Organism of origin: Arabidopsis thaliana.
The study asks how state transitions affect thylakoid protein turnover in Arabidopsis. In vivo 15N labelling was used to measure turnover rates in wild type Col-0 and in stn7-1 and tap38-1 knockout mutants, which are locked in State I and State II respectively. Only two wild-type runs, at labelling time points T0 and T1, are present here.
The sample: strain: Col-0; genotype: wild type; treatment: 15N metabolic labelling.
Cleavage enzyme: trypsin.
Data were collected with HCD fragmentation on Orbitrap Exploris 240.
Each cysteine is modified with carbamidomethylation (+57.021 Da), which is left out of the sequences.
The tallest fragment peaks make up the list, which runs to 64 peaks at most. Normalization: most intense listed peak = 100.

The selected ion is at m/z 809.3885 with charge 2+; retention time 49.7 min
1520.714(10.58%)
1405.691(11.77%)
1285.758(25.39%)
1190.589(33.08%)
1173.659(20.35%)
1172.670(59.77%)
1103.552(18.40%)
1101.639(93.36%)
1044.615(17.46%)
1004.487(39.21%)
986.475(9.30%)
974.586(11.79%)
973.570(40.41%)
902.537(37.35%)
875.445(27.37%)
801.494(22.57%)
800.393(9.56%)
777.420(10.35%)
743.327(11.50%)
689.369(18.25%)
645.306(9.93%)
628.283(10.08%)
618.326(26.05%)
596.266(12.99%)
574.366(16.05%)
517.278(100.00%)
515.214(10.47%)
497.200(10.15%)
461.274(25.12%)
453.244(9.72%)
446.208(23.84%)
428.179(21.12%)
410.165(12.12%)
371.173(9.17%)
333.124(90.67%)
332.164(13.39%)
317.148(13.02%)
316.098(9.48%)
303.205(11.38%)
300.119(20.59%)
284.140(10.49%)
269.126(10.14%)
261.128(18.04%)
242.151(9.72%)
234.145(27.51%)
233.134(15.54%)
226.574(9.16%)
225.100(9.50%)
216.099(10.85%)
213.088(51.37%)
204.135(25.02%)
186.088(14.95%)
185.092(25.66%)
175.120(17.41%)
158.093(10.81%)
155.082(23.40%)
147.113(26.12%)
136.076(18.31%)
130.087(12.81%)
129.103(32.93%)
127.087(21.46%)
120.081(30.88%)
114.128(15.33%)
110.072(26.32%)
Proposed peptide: PDSQSVEWATPWSK (high)
Modifications: none
Precursor error: +9.5 ppm
Explained intensity: 40%
Bonds covered: 12 of 13
Neutral mass: 1616.762 Da
Cleavage: one end was not made by the enzyme
Order not shown by the fragments: P11-W12
Peak labels:
y1: 147.113
y2: 234.145
y4: 517.278
y5: 618.326
y6: 689.369
y7: 875.445
y8: 1004.487
y9: 1103.552
y10: 1190.589
y12: 1405.691
y13: 1520.714
b2: 213.088
b3: 300.119
b4: 428.179
b5: 515.214
b7: 743.327
y1-H2O: 129.103
y1-NH3: 130.087
y8-H2O: 986.475
b4-H2O: 410.165
b5-H2O: 497.200
b6-H2O: 596.266
a2: 185.092
internal-PWS: 371.173